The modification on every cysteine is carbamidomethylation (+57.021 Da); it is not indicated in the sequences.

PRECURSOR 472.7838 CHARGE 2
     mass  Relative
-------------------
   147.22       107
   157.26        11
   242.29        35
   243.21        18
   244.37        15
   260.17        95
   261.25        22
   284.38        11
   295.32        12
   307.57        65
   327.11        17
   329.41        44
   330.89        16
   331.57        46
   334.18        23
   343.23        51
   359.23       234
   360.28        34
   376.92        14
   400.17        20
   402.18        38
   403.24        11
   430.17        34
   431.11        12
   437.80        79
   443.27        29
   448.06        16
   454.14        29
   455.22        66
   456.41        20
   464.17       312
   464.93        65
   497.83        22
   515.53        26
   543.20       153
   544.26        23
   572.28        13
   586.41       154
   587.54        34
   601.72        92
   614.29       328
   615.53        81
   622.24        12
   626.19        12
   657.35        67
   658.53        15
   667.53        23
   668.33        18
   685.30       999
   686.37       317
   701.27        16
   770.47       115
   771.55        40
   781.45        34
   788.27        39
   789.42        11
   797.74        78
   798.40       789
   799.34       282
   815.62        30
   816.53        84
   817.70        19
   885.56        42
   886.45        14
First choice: RSDAIAALK 99%
Modified residues: none; Precursor error: +8.4 ppm; Intensity explained: 74%; Bond coverage: 6 of 8; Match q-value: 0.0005; Precursor neutral mass: 943.553 Da; Stretches of unproven order: R1-D3
What each peak is: 147.22 is y1, 260.17 is y2, 359.23 is b3, 360.28 is b3 13C, 430.17 is b4, 431.11 is b4 13C, 464.17 is precursor-H2O^2, 543.20 is b5, 544.26 is b5 13C, 586.41 is y6, 587.54 is y6 13C, 614.29 is b6, 657.35 is a7, 685.30 is b7, 686.37 is b7 13C, 770.47 is y8-H2O or a8, 781.45 is b8-NH3, 798.40 is b8, 799.34 is b8 13C

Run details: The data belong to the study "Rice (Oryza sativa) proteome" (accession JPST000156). Sample: Oryza sativa. The sample: material: undifferentiated cultured cells; extract: tryptic digest; fraction: IEF fraction 5. Digest: trypsin. The spectra were recorded on LTQ Orbitrap. MS2 resolution: low (0.5 m/z tolerance).